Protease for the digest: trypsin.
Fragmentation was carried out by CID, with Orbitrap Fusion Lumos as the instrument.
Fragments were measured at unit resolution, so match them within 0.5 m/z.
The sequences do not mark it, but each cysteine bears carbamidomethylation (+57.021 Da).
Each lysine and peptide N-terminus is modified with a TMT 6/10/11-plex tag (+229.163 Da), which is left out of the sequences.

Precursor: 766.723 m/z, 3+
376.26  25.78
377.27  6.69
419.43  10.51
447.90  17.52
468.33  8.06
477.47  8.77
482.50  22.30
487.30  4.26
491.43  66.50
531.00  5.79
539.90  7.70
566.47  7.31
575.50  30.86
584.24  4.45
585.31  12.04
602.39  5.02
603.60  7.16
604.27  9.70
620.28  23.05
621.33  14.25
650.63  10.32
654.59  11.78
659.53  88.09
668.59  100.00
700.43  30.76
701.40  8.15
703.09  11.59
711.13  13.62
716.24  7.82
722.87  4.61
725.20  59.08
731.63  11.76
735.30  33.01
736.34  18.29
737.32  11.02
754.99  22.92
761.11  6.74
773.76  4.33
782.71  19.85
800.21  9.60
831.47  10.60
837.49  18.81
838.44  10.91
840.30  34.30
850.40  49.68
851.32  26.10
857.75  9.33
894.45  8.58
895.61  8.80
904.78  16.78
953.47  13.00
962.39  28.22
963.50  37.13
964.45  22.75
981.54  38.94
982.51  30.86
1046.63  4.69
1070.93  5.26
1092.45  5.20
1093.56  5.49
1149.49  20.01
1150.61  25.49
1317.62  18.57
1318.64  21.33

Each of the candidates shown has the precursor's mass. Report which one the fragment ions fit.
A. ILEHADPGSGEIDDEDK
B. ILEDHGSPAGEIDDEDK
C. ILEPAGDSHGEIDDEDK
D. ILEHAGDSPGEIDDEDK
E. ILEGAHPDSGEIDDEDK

Select B (ILEDHGSPAGEIDDEDK).

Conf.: very high, 99%
Fragment annotation: 376.26 is y_1 | 377.27 is y_1 M+1 | 419.43 is b_5 2+ | 447.90 is b_6 2+ | 482.50 is y_6 2+ or b_7-H2O 2+ | 491.43 is y_2 or b_7 2+ | 531.00 is b_8-H2O 2+ | 539.90 is b_8 2+ | 575.50 is b_9 2+ or y_8 2+ | 585.31 is b_3 | 604.27 is b_10 2+ | 620.28 is y_3 | 659.53 is y_10 2+ | 668.59 is b_11 2+ | 700.43 is b_4 | 701.40 is b_4 M+1 | 703.09 is y_11 2+ | 725.20 is b_12 2+ | 731.63 is y_12 2+ | 735.30 is y_4 | 736.34 is y_4 M+1 | 782.71 is b_13 2+ | 800.21 is y_13 2+ | 837.49 is b_5 | 838.44 is b_5 M+1 | 840.30 is b_14 2+ | 850.40 is y_5 | 851.32 is y_5 M+1 | 857.75 is y_14 2+ | 894.45 is b_6 | 895.61 is b_15-H2O 2+ | 904.78 is b_15 2+ | 962.39 is b_16 2+ | 963.50 is y_6 | 964.45 is y_6 M+1 | 981.54 is b_7 | 982.51 is b_7 M+1 | 1092.45 is y_7 | 1149.49 is y_8 | 1317.62 is y_10